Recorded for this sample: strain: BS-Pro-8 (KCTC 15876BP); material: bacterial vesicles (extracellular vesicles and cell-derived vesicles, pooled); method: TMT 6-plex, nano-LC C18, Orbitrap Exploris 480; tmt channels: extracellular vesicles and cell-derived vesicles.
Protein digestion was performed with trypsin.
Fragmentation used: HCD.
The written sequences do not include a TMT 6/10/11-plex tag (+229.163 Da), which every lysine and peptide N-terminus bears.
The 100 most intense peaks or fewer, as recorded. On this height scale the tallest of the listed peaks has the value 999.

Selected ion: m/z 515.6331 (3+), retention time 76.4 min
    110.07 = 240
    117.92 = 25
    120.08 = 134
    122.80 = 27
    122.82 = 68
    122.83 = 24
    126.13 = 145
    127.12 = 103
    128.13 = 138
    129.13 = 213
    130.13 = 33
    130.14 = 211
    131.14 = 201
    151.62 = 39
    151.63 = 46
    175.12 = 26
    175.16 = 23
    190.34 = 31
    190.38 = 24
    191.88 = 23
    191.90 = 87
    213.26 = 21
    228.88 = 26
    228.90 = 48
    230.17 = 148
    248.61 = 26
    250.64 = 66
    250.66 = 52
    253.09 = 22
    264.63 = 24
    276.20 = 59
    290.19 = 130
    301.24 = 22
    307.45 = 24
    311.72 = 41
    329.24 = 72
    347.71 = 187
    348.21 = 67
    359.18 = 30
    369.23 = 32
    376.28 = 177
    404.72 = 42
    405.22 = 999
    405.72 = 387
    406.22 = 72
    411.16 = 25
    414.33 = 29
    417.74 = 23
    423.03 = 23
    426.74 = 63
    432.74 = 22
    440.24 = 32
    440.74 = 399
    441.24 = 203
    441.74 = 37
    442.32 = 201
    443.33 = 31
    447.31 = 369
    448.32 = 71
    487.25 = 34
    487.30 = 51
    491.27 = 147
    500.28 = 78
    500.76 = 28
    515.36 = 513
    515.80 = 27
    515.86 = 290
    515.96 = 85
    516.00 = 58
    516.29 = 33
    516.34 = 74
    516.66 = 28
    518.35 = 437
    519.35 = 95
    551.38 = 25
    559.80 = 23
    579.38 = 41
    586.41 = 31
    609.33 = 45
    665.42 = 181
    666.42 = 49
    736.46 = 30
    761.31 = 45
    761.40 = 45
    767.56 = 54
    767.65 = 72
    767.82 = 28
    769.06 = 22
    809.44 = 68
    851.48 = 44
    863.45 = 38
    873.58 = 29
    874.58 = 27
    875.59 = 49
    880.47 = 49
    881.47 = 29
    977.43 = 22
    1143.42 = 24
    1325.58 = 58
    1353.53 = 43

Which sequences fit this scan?
* VLHDDAFAAK, high

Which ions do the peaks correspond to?
376.28 = y1, 447.31 = y2, 518.35 = y3, 665.42 = y4, 736.46 = y5, 851.48 = y6, 406.22 = y9+++, 329.24 = b1, 442.32 = b2, 579.38 = b3, 290.19 = b3++, 347.71 = b4++, 809.44 = b5, 405.22 = b5++, 880.47 = b6, 440.74 = b6++, 301.24 = a1, 414.33 = a2, 551.38 = a3, 253.09 = int(HD), 110.07 = Imm-H, 120.08 = Imm-F, 230.17 = cleaved tag, 126.13 = tag reporter, 127.12 = tag reporter, 128.13 = tag reporter, 129.13 = tag reporter, 130.13 = tag reporter, 130.14 = tag reporter, 131.14 = tag reporter, 348.21 = b4++ isotope, 405.72 = b5++ isotope, 441.24 = b6++ isotope, 441.74 = b6++ 2nd isotope, 443.33 = b2 isotope, 448.32 = y2 isotope, 519.35 = y3 isotope, 666.42 = y4 isotope, 881.47 = b6 isotope